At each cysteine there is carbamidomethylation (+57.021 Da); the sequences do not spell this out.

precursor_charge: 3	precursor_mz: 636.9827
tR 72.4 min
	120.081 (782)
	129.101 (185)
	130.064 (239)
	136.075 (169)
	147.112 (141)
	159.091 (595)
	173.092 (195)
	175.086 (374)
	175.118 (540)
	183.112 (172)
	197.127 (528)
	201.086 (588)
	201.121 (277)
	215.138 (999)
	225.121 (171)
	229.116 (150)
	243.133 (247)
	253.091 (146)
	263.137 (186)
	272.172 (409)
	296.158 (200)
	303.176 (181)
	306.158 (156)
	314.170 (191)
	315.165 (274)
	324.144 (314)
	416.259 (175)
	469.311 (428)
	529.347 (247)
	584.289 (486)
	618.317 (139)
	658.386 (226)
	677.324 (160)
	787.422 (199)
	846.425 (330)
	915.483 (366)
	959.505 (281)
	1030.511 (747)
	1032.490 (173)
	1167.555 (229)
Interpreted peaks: 175.12: y1 +R | 303.18: y2 +Q | 416.26: y3 +L | 529.35: y4 +L | 658.39: y5 +E | 787.42: y6 +E | 915.48: y7 +Q | 1030.51: y8 +N[Deamidated] | 584.29: y9^2 +H | 677.32: y10^2 +W | 243.13: b2 +EL | 314.17: b3 +A | 225.12: b2-H2O | 296.16: b3-H2O | 215.14: a2 | 173.09: int. AE-CO | 201.09: int. AE | 253.09: int. HN[Deamidated] | 324.14: int. WH | 159.09: immonium W
Top candidate: ELAELWHN[Deamidated]QEELLQR, 0.99
Explained intensity: 55% | Cleavages seen: 12 of 14 | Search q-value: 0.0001 | Taxon: Mus musculus | Order taken from the database: E1-L2, E4-L5

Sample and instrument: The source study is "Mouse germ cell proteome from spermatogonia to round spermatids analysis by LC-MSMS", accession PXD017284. Organism of origin: Mus musculus. Sample conditions: material: male germ cells; fraction: fraction 1. Enzyme used for proteolysis: trypsin. MS/MS on Q Exactive HF, fragmentation by HCD.